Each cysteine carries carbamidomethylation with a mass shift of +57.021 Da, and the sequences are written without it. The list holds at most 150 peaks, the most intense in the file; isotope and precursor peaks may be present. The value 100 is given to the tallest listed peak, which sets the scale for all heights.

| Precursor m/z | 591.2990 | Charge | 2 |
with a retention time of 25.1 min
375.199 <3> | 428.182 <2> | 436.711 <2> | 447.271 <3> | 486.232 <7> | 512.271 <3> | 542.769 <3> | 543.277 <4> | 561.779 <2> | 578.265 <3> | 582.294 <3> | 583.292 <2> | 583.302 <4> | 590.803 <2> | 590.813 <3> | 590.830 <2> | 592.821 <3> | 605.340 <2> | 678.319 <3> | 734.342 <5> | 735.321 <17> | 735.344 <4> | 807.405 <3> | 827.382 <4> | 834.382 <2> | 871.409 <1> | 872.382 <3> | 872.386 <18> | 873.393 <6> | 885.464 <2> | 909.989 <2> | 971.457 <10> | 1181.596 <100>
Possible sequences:
1. PLVHGTSN(+0.98)EAR (98%)
Modifications: deamidation on N8; Intensity explained: 77%; Backbone bonds with an ion: 7 of 10; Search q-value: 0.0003; Protein match: Virion protein (A0A6M4B7U4); Measured neutral mass: 1180.583 Da; Order taken from the database: S7-N8, E9-R11
Labelled peaks: [(375.20, "y3"), (428.18, "y8-17^2"), (447.27, "b4"), (486.23, "y9^2"), (542.77, "y10^2"), (582.29, "p-18^2"), (605.34, "b6"), (678.32, "y6"), (735.32, "y7"), (807.41, "b8"), (872.39, "y8"), (873.39, "y8 isotope"), (971.46, "y9"), (1181.60, "p")]

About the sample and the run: enzyme=trypsin. Mass spectrometer: timsTOF HT.